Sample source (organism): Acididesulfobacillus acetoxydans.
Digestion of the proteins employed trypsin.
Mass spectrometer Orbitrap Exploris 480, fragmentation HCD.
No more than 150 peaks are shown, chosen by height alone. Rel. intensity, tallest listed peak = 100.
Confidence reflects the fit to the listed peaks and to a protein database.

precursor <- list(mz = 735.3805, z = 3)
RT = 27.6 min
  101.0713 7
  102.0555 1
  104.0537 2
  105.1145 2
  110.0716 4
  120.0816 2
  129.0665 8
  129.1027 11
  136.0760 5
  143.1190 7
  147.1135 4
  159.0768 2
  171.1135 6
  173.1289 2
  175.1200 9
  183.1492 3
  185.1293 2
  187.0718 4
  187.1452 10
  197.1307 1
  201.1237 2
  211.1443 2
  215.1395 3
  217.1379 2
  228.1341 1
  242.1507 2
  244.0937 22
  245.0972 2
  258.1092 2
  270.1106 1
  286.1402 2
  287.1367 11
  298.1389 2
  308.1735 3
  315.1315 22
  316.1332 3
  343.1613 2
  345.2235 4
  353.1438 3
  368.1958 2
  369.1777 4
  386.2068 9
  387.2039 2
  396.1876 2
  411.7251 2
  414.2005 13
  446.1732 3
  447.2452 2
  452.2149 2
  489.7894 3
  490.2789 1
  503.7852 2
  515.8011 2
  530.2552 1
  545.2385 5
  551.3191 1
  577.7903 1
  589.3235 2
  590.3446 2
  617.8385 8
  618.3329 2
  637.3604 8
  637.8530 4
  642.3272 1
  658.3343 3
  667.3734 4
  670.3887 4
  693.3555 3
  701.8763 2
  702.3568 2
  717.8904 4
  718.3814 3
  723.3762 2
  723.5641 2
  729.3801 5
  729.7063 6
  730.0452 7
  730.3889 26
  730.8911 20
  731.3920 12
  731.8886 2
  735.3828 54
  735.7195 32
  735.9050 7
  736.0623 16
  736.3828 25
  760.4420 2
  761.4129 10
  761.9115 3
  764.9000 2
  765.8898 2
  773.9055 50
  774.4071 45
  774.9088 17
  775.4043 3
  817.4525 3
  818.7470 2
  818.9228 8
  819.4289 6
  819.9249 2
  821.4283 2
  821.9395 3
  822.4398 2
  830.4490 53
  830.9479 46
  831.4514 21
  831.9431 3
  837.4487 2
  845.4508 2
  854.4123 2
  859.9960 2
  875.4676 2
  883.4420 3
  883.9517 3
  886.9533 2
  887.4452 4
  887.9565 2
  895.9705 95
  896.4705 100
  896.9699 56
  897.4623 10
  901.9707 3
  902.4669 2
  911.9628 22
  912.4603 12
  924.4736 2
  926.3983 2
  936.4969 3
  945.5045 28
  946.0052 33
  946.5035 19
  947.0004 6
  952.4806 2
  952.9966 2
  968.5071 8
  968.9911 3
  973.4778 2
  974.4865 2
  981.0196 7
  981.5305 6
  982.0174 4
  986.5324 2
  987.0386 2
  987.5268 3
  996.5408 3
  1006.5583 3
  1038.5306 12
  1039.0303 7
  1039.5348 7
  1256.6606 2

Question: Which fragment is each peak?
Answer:
* 175.1200 = y1 +R
* 345.2235 = y3 +AV
* 670.3887 = y6 +PVE
* 817.4525 = y7 +F
* 515.8011 = y9^2+ +GR
* 551.3191 = y10^2+ +A
* 637.3604 = y12^2+ +TA
* 701.8763 = y13^2+ +E
* 730.3889 = y14^2+ +G
* 773.9055 = y15^2+ +S
* 830.4490 = y16^2+ +L
* 895.9705 = y17^2+ +M
* 945.5045 = y18^2+ +V
* 981.0196 = y19^2+ +A
* 1038.5306 = y20^2+ +D
* 129.0665 = b2 +GA
* 244.0937 = b3 +D
* 315.1315 = b4 +A
* 414.2005 = b5 +V
* 545.2385 = b6 +M
* 658.3343 = b7 +L
* 693.3555 = y13-17^2+
* 764.9000 = y15-18^2+
* 821.9395 = y16-17^2+
* 886.9533 = y17-18^2+
* 887.4452 = y17-17^2+
* 936.4969 = y18-18^2+
* 396.1876 = b5-18
* 101.0713 = a2
* 287.1367 = a4
* 386.2068 = a5
* 729.3801 = precursor-18^3+
* 735.3828 = precursor^3+
* 143.1190 = internal AV-28
* 159.0768 = internal AD-28
* 171.1135 = internal AV
* 173.1289 = internal LS-28
* 187.0718 = internal AD
* 197.1307 = internal PV
* 201.1237 = internal LS
* 258.1092 = internal ADA
* 286.1402 = internal DAV
* 102.0555 = immonium E
* 104.0537 = immonium M
* 120.0816 = immonium F
* 245.0972 = b3 isotope
* 316.1332 = b4 isotope
* 730.8911 = y14^2+ isotope
* 731.3920 = y14^2+ 2nd isotope
* 731.8886 = y14^2+ 3rd isotope
* 735.7195 = precursor^3+ isotope
* 774.4071 = y15^2+ isotope
* 774.9088 = y15^2+ 2nd isotope
* 775.4043 = y15^2+ 3rd isotope
* 822.4398 = y16-17^2+ isotope
* 830.9479 = y16^2+ isotope
* 831.4514 = y16^2+ 2nd isotope
* 896.4705 = y17^2+ isotope
* 896.9699 = y17^2+ 2nd isotope
* 946.0052 = y18^2+ isotope
* 946.5035 = y18^2+ 2nd isotope
* 947.0004 = y18^2+ 3rd isotope
* 1039.0303 = y20^2+ isotope
* 1039.5348 = y20^2+ 2nd isotope

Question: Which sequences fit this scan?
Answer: GADAVMLSGETAAGRFPVEAVR [99%]

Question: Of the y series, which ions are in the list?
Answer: y1, y3, y6, y7, y9, y10, y12, y13, y14, y15, y16, y17, y18, y19 and y20.

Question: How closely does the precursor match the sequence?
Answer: The computed m/z is 735.3758; the error is therefore +6.4 ppm.

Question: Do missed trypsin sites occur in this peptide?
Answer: Yes, 1; the enzyme did not cut after R15.